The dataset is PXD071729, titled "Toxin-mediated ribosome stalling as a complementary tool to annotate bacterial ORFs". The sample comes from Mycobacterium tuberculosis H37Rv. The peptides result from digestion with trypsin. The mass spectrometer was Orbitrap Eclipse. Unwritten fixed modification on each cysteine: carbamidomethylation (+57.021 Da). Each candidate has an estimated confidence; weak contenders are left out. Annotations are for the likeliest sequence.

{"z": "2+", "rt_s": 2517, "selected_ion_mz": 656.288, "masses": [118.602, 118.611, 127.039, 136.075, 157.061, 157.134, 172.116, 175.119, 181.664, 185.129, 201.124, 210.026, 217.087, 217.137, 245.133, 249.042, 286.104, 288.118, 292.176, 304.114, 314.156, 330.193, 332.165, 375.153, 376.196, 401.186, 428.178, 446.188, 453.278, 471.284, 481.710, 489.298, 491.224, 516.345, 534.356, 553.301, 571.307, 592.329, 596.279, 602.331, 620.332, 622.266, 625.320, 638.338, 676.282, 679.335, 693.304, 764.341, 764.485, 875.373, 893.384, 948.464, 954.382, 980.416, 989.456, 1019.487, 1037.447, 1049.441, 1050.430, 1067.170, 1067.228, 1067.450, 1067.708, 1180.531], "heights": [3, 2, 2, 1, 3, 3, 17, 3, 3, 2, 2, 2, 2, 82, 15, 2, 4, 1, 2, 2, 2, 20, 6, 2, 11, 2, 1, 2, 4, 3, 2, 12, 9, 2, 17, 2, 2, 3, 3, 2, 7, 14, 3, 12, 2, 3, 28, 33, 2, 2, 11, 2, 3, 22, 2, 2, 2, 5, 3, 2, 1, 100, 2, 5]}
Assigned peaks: 175.119 y1 | 201.124 int IS | 217.137 a2 | 245.133 b2 | 286.104 int SSE-18 | 288.118 int SEA | 304.114 int SSE | 314.156 b3-18 | 332.165 b3 | 375.153 int SSEA | 376.196 y3 | 401.186 b4-18 | 481.710 y9-18^2 | 491.224 y4 | 622.266 y5 | 676.282 y6-17 | 693.304 y6 | 764.341 y7 | 875.373 y8-18 | 893.384 y8 | 980.416 y9 | 1049.441 y10-18 | 1050.430 b10 | 1067.450 y10 | 1180.531 y11
ID: MISSEAAMDNSR
Conf.: 0.99
Modifications: none
Elemental formula: C50H86N16O21S2
Monoisotopic mass: 1310.5595 Da
From protein: Possible acyl-CoA dehydrogenase FadE19 (MMGC) (fadE19, I6Y0W5)
Species: Mycobacterium tuberculosis
Order taken from the database: none